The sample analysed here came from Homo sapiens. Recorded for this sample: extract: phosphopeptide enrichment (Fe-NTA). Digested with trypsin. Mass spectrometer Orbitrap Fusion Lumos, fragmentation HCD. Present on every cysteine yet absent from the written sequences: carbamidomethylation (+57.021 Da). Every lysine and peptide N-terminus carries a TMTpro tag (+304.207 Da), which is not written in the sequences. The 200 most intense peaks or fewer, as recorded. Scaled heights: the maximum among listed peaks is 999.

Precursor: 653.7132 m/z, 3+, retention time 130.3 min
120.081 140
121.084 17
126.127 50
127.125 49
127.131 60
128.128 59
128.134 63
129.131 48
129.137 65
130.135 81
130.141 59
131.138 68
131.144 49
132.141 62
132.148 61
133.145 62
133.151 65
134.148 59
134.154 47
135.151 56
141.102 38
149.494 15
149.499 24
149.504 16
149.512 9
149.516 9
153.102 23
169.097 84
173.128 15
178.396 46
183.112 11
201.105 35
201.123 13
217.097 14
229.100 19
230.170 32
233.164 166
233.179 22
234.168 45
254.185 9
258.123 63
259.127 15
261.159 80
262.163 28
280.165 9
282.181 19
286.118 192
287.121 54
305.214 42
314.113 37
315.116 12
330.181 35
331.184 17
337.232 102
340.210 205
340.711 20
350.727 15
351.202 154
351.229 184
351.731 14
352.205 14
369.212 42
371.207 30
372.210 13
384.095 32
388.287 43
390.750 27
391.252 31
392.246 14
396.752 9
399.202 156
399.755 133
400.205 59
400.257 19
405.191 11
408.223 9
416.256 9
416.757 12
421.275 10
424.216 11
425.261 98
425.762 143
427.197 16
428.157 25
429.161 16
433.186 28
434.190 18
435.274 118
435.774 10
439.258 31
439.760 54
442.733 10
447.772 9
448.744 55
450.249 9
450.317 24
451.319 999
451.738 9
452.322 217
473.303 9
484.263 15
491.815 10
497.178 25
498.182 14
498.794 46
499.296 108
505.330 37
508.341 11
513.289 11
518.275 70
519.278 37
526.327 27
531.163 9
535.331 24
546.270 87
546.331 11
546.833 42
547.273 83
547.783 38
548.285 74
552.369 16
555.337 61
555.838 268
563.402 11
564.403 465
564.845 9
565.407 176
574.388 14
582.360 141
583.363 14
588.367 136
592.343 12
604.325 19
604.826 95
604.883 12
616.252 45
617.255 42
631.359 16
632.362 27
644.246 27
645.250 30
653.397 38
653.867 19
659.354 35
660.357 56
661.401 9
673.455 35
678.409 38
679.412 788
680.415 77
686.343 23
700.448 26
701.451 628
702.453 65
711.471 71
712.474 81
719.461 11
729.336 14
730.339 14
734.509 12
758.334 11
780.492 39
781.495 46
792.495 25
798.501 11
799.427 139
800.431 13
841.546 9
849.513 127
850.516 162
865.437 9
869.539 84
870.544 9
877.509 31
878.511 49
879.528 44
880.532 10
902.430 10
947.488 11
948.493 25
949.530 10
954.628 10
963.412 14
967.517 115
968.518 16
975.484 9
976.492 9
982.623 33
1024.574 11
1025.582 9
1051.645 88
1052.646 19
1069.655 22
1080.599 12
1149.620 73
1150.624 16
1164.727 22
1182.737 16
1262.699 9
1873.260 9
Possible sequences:
* SLT(ph)LPALSLPMK, 99%
Modified residues: phosphorylation on T3 | Elemental formula: C74[13C]14H154N15[15N]4O25PS | Explained intensity: 47% | From protein: Rho GTPase-activating protein 31 (ARHGAP31, Q2M1Z3) | Position in protein: 235-246 | Observed mass: 1958.118 Da | Residues the ladder does not order: P5-A6
Assignments:
451.319,y1
582.360,y2
679.412,y3
340.210,y3^2
792.495,y4
396.752,y4^2
879.528,y5
392.246,b1
505.330,b2
686.343,b3
799.427,b4
967.517,b6
1080.599,b7
661.401,y3-H2O
588.367,b3-H3PO4
701.451,b4-H3PO4
798.501,b5-H3PO4
869.539,b6-H3PO4
982.623,b7-H3PO4
1069.655,b8-H3PO4
1149.620,b8-H2O
1182.737,b9-H3PO4
1262.699,b9-H2O
141.102,PA-CO internal
169.097,PA internal
173.128,LS-CO internal
183.112,LS-H2O internal
201.105,PM-CO internal
201.123,LS internal
229.100,PM internal
282.181,LPA internal
369.212,PALS internal
305.214,whole tag
126.127,tag reporter
127.125,tag reporter
127.131,tag reporter
128.128,tag reporter
128.134,tag reporter
129.131,tag reporter
129.137,tag reporter
130.135,tag reporter
130.141,tag reporter
131.138,tag reporter
131.144,tag reporter
132.141,tag reporter
132.148,tag reporter
133.145,tag reporter
133.151,tag reporter
134.148,tag reporter
134.154,tag reporter
135.151,tag reporter
340.711,y3^2+i
452.322,y1+i
583.363,y2+i
680.415,y3+i
702.453,b4-H3PO4+i
800.431,b4+i
870.544,b6-H3PO4+i
880.532,y5+i
968.518,b6+i
1150.624,b8-H2O+i